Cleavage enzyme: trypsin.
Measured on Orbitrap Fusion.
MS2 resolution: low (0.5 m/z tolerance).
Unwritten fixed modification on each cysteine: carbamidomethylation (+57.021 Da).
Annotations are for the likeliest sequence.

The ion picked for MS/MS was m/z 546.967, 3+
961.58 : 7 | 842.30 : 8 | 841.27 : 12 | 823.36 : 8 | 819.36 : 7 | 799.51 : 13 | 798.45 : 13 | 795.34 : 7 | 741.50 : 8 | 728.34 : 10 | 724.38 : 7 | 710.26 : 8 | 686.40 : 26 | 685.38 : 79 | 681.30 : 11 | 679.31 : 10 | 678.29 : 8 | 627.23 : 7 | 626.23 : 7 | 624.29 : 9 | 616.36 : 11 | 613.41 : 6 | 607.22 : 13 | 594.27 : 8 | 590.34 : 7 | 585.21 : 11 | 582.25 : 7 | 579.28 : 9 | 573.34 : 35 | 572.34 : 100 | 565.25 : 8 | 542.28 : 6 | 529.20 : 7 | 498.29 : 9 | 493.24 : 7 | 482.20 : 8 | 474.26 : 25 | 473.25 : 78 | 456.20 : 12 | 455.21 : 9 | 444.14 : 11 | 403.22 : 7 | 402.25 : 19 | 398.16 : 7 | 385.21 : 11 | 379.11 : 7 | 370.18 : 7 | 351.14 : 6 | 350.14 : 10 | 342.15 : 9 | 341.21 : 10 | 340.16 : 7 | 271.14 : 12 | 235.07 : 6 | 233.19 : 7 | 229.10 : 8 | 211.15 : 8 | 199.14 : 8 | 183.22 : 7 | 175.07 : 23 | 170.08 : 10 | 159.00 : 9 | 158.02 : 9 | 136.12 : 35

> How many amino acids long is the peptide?
The peptide has 15 residues.

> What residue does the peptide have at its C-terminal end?
Residue: arginine (R).

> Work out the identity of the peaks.
175.07 y1 +R, 402.25 y3 +NL, 473.25 y4 +A, 572.34 y5 +V, 685.38 y6 +I, 798.45 y7 +L, 961.58 y8 +Y, 235.07 b2 +YA, 350.14 b3 +D, 607.22 b6 +LSG, 678.29 b7 +A, 841.27 b8 +Y, 158.02 y1-NH3, 271.14 y2-NH3, 385.21 y3-NH3, 455.21 y4-H2O, 456.20 y4-NH3, 823.36 b8-H2O, 579.28 a6, 136.12 imm. Y, 403.22 y3+i, 474.26 y4+i, 573.34 y5+i, 686.40 y6+i, 842.30 b8+i

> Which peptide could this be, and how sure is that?
YADLSGAYLIVANLR - near certain

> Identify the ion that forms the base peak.
At m/z 572.34 the ion is y5, which denotes the last 5 residues (VANLR), charge 1+.